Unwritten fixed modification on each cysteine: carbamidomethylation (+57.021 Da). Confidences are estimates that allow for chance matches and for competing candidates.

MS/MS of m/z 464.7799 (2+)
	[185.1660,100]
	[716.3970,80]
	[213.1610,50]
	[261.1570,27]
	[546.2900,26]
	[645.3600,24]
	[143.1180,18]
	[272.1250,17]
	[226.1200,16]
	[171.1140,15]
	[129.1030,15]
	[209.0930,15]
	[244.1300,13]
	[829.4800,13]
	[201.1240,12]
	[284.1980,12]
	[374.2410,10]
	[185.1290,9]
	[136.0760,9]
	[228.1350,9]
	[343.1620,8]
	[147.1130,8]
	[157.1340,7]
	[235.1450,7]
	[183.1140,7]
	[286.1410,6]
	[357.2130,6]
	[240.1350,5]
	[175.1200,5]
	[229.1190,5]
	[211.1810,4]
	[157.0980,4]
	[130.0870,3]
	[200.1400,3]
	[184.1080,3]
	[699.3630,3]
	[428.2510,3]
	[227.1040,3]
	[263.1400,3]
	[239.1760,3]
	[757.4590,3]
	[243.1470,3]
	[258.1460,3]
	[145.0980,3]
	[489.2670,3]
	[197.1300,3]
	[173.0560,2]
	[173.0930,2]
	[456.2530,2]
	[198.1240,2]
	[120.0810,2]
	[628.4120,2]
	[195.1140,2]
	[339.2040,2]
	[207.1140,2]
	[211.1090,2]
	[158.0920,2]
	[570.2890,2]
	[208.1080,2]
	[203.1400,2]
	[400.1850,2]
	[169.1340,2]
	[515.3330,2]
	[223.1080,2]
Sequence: VLAVGDLNK (confidence 0.99)
PTMs: none; Theoretical neutral mass: 927.5389 Da; Precursor error: +6.8 ppm; Matched intensity: 81%; Backbone bonds with an ion: 8 of 8; Source protein: Pyruvate carboxylase (MGAL_10B041924, A0A8B6G4G5); Protein positions: 628-636; Species: Mytilus galloprovincialis; Precursor neutral mass: 927.545 Da
Explained peaks: {"185.1660": "a2", "716.3970": "y7", "213.1610": "b2", "261.1570": "y2", "546.2900": "y5", "645.3600": "y6", "143.1180": "int(AV-CO)", "272.1250": "int(VGD)", "171.1140": "int(AV)", "129.1030": "y1-H2O", "244.1300": "y2-NH3", "829.4800": "y8", "201.1240": "int(DL-CO)", "284.1980": "b3", "374.2410": "y3", "185.1290": "int(LA)", "228.1350": "int(LN)", "343.1620": "int(DLN)", "147.1130": "y1", "157.1340": "int(LA-CO)", "286.1410": "int(GDL)", "357.2130": "y3-NH3", "229.1190": "int(DL)", "157.0980": "int(VG)", "130.0870": "y1-NH3", "200.1400": "int(LN-CO)", "699.3630": "y7-NH3", "243.1470": "y2-H2O", "489.2670": "y4", "173.0560": "int(GD)", "400.1850": "int(GDLN)"}

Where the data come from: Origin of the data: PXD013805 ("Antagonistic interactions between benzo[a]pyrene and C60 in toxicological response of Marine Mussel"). Species sampled: Mytilus galloprovincialis. Sample conditions: material: digestive gland. Proteolysis: trypsin. The experiment used LTQ Orbitrap Velos as its mass spectrometer.